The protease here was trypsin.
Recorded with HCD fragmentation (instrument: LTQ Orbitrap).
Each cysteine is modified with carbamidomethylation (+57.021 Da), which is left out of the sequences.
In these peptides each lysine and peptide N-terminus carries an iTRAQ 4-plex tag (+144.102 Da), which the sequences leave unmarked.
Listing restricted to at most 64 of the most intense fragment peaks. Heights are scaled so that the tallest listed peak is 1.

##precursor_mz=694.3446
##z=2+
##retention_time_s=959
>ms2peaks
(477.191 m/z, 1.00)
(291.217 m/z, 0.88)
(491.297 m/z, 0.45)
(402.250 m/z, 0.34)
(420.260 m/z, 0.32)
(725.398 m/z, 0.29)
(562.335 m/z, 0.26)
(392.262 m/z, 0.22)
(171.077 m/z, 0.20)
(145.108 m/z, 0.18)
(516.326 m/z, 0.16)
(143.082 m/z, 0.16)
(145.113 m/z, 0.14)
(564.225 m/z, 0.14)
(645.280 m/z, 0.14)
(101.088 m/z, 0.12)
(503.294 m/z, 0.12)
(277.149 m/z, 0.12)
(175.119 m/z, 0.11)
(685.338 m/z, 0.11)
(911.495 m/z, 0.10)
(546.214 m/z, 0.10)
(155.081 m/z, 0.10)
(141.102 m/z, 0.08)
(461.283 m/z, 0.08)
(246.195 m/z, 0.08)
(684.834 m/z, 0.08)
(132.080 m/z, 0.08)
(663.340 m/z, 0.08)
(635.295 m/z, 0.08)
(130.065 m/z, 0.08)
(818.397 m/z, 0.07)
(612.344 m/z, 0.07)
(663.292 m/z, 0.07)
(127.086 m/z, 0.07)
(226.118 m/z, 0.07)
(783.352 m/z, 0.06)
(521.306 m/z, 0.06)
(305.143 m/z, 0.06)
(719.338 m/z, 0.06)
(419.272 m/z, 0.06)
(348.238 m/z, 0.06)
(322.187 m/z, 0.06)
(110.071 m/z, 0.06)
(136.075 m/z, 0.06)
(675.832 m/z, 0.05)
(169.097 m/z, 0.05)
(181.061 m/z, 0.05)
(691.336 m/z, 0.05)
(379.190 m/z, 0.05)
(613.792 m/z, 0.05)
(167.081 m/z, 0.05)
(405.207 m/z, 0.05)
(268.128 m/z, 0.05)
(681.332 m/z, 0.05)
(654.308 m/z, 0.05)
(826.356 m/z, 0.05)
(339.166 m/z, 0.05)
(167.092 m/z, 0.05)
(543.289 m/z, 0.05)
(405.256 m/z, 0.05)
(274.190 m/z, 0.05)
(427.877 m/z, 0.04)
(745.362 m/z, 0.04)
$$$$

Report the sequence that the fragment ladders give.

Neutral mass 1386.675 Da (precursor m/z 694.3446, 2+).

The y ions, taken from the C-terminus, build up from water plus a proton (19.018):
y1 291.217: +272.199 = K(+144.10)
y2 420.260: +129.043 = E
y3 491.297: +71.037 = A
y4 562.335: +71.038 = A
y5 725.398: +163.063 = Y
y ion 911.495: +186.097 = tentatively W, or S + V, order unknown
Step from the last y ion to MH+: 476.19 = an unresolved gap

From the N-terminus, the b series, with one proton (1.007) as its origin:
b1 305.143: +304.136 = C(+57.02) with the terminal +144.10
b3 477.191: +172.048 = tentatively D + G, order unknown
b4 564.225: +87.034 = S
b5 663.292: +99.067 = V
b6 826.356: +163.064 = Y

That gives C<172.048>SVYAAEK; these steps do not settle the rest.

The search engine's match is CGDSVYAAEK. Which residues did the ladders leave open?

The gap of 172.048 is GD, calculated 172.048.
The whole peptide comes to 1386.669 Da, against 1386.675 measured.

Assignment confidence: 0.99
Annotated peaks: imm. Y = 136.075, int(AA) = 143.082, y1-NH3 = 274.190, a1 = 277.149, y1 = 291.217, b1 = 305.143, y2-H2O = 402.250, y2 = 420.260, b3 = 477.191, y3 = 491.297, b4-H2O = 546.214, y4 = 562.335, b4 = 564.225, a5 = 635.295, b5-H2O = 645.280, b5 = 663.292, p-H2O^2 = 685.338, y5 = 725.398, b6 = 826.356, y7 = 911.495